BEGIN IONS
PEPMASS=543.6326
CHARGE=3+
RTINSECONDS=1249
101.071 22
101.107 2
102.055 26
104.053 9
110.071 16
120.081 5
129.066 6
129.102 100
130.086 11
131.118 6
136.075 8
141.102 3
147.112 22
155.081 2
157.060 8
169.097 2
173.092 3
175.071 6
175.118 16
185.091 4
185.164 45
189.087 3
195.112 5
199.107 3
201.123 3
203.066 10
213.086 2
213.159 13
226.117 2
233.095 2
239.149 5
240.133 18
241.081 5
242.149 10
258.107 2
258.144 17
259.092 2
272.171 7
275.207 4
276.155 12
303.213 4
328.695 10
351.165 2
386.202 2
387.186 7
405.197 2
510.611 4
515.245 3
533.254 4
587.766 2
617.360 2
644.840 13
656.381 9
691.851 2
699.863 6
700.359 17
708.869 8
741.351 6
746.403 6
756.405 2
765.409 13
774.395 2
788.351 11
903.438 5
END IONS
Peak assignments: 101.071 (imm(Q)), 101.107 (imm(K)), 102.055 (imm(E)), 129.102 (y1-H2O), 130.086 (y1-NH3), 147.112 (y1), 185.164 (a2), 213.159 (b2), 258.144 (y2-H2O), 276.155 (y2), 386.202 (internal QKE), 387.186 (y3-H2O), 405.197 (y3), 510.611 (y12³⁺), 515.245 (y4-H2O), 533.254 (y4), 644.840 (y10²⁺), 699.863 (y11-H2O²⁺), 700.359 (y11-NH3²⁺), 708.869 (y11²⁺), 756.405 (y12-H2O²⁺), 765.409 (y12²⁺), 774.395 (y6), 903.438 (y7)
Top hit: VLQKEKEQLQEEK, 0.99
Mods: none
Calculated monoisotopic mass: 1627.8781 Da
Error: -1.3 ppm
Backbone bonds with an ion: 9 of 12
From protein: Calcium-binding and coiled-coil domain-containing protein 1 (CALCOCO1, Q9P1Z2)
Position in protein: 481-493
Order taken from the database: K4-K6, Q8-L9

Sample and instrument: Organism of origin: Homo sapiens. Experimental condition: method: strong cation exchange fractionation; extract: strong cation exchange peptide fraction; fraction: SCX fraction 5. The proteins had been digested by trypsin. Precursor fragmentation: HCD.